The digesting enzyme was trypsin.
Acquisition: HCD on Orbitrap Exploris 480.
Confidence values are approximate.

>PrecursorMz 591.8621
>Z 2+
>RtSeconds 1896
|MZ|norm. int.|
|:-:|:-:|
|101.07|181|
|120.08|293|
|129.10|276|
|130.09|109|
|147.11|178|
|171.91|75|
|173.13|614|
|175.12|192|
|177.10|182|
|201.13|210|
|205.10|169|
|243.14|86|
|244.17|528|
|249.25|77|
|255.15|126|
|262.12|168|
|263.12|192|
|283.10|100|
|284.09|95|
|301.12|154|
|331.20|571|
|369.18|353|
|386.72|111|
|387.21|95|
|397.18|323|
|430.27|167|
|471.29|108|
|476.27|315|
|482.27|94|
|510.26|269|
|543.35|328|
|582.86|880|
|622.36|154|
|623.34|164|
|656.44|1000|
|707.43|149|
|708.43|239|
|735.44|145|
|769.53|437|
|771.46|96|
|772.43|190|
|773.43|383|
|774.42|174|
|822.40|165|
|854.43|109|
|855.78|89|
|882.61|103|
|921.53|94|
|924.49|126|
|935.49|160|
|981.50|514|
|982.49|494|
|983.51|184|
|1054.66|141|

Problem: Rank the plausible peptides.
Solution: QGDLILLVSPK [high]

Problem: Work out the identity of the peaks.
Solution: 101.07 -> a1, 129.10 -> y1-H2O, 130.09 -> y1-NH3, 147.11 -> y1, 244.17 -> y2, 283.10 -> b3-H2O, 284.09 -> b3-NH3, 301.12 -> b3, 331.20 -> y3, 397.18 -> b4-NH3, 430.27 -> y4, 510.26 -> b5-NH3, 543.35 -> y5, 582.86 -> parent-H2O++, 622.36 -> b6-H2O, 623.34 -> b6-NH3, 656.44 -> y6, 735.44 -> b7-H2O, 769.53 -> y7, 882.61 -> y8, 1054.66 -> y10

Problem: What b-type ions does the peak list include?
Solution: b3.

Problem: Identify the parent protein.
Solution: tRNA (adenine(58)-N(1))-methyltransferase TrmI (C3Y92_07690, A0A4P6HKH0, Solidesulfovibrio carbinolicus), residues 3 to 13.

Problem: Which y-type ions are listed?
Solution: y1, y2, y3, y4, y5, y6, y7, y8 and y10.